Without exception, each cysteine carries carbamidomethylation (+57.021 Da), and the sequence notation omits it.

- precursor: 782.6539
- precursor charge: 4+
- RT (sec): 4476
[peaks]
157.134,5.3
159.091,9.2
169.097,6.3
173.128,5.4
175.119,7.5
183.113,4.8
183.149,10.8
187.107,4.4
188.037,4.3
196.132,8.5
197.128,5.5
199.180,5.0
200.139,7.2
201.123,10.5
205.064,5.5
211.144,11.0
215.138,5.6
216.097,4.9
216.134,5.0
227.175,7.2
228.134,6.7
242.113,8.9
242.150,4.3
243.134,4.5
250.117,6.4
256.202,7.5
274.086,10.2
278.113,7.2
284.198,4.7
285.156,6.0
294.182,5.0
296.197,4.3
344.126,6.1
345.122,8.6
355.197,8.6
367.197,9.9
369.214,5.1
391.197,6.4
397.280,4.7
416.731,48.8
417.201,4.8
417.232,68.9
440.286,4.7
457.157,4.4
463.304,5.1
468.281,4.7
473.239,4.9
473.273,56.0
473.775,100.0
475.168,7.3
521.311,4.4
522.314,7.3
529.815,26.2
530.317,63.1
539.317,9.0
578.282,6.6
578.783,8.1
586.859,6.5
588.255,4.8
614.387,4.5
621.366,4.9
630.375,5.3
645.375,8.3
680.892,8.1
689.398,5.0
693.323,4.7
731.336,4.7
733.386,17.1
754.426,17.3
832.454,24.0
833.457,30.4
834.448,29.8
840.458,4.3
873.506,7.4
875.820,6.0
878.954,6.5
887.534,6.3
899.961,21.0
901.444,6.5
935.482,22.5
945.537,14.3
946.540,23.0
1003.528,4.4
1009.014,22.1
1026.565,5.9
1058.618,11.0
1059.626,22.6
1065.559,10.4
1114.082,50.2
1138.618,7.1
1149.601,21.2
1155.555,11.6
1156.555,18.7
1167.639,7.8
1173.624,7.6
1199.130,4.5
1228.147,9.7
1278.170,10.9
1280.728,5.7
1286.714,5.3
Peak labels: y1 (175.119), y11^2+ (645.375), y12^2+ (680.892), y13^2+ (754.426), y14^2+ (834.448), y15^2+ (899.961), y16^2+ (935.482), y17^2+ (1009.014), y18^2+ (1065.559), y19^2+ (1114.082), y20^2+ (1149.601), y21^2+ (1199.130), y23^2+ (1278.170), b2 (205.064), b8 (731.336), b10 (901.444), b3-H2O (274.086), b4-H2O (345.122), int. GVA (228.134), int. ALG (242.150), int. SAPL (369.214), int. PLTGV (468.281), int. PLTGVA (539.317)
Rank 1: GM[Oxidation]SAPLTGVAPIFAMCFAGYALGKRLQQR - 0.99
Molecular formula: C139H223N39O37S3
Mass error: -2.1 ppm
Share of listed intensity explained: 24%
Source protein: Congested-like trachea protein (colt, Q9VQG4)
Location: 79-107
Species: Drosophila melanogaster
Residues whose order the peaks leave open: G1-M2, S3-L6, T7-G8, G19-Q28

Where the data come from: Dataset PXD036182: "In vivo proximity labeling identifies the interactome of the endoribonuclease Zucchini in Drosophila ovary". Source organism: Drosophila melanogaster. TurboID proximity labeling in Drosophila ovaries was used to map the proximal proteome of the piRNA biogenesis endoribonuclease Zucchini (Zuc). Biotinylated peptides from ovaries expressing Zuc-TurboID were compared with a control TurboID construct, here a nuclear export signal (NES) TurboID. Recorded for this sample: material: ovary; genotype: transgenic Zucchini-TurboID; treatment: bait: Zucchini-TurboID; extract: streptavidin-enriched biotinylated peptides. The digestion used trypsin. Which instrument and fragmentation? Orbitrap Eclipse and HCD.